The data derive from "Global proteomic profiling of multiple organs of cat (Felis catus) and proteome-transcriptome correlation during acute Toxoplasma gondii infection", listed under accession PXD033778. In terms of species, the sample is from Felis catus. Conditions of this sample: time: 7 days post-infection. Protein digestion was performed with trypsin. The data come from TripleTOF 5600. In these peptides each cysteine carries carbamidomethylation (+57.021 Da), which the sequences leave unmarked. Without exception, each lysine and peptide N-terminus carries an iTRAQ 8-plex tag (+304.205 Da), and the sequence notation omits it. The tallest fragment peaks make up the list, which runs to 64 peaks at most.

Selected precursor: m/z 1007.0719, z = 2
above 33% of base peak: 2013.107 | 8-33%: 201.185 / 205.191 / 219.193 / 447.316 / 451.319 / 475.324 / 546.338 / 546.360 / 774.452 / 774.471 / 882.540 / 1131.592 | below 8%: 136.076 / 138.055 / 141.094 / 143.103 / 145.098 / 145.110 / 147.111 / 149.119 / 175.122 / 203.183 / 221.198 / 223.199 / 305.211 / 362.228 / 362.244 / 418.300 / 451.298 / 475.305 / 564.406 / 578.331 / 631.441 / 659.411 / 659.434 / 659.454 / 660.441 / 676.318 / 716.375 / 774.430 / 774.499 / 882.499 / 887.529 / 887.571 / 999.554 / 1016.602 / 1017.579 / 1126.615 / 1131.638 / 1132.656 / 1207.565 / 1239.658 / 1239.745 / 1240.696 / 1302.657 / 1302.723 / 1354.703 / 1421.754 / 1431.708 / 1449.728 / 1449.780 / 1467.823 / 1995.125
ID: GLALDLEDGNFIK, 99%
Mass error: -5.5 ppm; Cleavages seen: 10 of 12; Protein's organism: Felis catus; Order not shown by the fragments: G9-F11
Peaks accounted for: 362.228 b1, 447.316 a2, 451.319 y1, 475.324 b2, 546.360 b3, 564.406 y2, 659.434 b4, 774.471 b5, 882.540 y5, 887.571 b6, 1016.602 b7, 1126.615 y7, 1131.638 b8, 1354.703 y9, 1449.728 b11, 1449.780 y10-18, 1467.823 y10